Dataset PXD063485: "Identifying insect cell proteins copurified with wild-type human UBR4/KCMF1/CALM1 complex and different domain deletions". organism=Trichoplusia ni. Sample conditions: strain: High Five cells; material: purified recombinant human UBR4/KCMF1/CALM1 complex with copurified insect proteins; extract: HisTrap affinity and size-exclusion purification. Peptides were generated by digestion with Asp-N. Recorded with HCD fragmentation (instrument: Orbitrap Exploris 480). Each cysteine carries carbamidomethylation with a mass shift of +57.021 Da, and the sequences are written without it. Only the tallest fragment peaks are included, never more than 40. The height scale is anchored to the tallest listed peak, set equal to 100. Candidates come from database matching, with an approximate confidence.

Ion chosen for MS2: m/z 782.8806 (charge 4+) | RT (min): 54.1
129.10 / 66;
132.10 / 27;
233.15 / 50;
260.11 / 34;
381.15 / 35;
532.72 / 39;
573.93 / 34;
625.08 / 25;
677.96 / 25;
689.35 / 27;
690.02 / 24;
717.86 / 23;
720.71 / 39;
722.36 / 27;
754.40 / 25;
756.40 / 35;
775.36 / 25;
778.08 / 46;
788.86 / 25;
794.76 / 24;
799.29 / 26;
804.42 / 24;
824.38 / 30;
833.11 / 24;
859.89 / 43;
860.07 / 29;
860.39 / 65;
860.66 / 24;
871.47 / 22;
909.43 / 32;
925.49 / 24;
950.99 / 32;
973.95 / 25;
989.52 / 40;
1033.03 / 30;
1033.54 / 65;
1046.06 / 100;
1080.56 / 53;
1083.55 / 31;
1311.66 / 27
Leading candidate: DQHTN(deam)SDHKPTNTVAAVEVENNKHVETL - 0.75; or DQHTNSDHKPTN(deam)TVAAVEVENNKHVETL - 0.05
The site of the modification is ambiguous.
Neutral mass: 3127.493 Da
Annotated peaks under the best match:
* 860.39 = b16^2+i
* 233.15 = y2
* 859.89 = b16^2
* 532.72 = b9^2
* 381.15 = b3
* 909.43 = b17^2
* 1083.55 = y9
* 1033.03 = y19^2
* 824.38 = b15^2
* 1311.66 = y11
* 132.10 = y1
* 799.29 = b7
* 973.95 = b18^2
* 788.86 = b14^2